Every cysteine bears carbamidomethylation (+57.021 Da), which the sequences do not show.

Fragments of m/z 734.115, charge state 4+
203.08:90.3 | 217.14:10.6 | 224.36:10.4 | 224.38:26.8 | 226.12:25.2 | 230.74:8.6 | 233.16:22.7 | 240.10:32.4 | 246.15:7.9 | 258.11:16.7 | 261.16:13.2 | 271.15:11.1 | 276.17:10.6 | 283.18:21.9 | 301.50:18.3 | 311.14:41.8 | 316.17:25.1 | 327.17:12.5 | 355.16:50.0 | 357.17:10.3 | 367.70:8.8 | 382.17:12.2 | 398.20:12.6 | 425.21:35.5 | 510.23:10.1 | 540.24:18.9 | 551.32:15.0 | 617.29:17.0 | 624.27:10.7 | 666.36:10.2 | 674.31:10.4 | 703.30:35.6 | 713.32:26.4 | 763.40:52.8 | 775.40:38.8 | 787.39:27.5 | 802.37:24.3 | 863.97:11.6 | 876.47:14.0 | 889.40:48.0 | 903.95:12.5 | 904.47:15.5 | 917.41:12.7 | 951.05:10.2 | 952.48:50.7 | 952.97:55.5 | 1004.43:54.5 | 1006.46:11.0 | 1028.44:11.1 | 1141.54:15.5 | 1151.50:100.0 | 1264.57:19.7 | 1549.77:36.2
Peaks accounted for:
int PAG	226.12
b2-H2O	240.10
b2	258.11
int PGK	283.18
b3-H2O	311.14
int PAGE	355.16
b4-H2O	382.17
int PGKD	398.20
b5-H2O	510.23
y4	551.32
int PDEFK	617.29
b7-H2O	624.27
y5	666.36
int PGKDFE	674.31
b8	713.32
y6	763.40
y13^2	775.40
y7	876.47
y16^2	903.95
b10	917.41
y17^2	952.48
y13	1549.77
Peptide: EQAAQGGAFGLPAGEPGKDFELPDEFKK
Reliability: 90%
Other possibilities: none found
Modifications: none | Formula: C132H197N33O43 | Calculated mass: 2932.4243 Da | Bonds covered: 10 of 27 | Organism: Streptomyces peucetius | Precursor neutral mass: 2932.431 Da | Order not shown by the fragments: E1-Q2, A3-A8, F9-G10, A13-E15, P16-E21, E25-K28
Another precursor seems to contribute: AMIFDSVYDSYR (2+), giving b2 203.08, b3 316.17, y3 425.21, y4 540.24, y5 703.30, y7 889.40, y8 1004.43, y9 1151.50

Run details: This one is from Streptomyces peucetius subsp. caesius. Cleavage enzyme: trypsin. Instrument used: Q Exactive HF. Fragmentation used: HCD.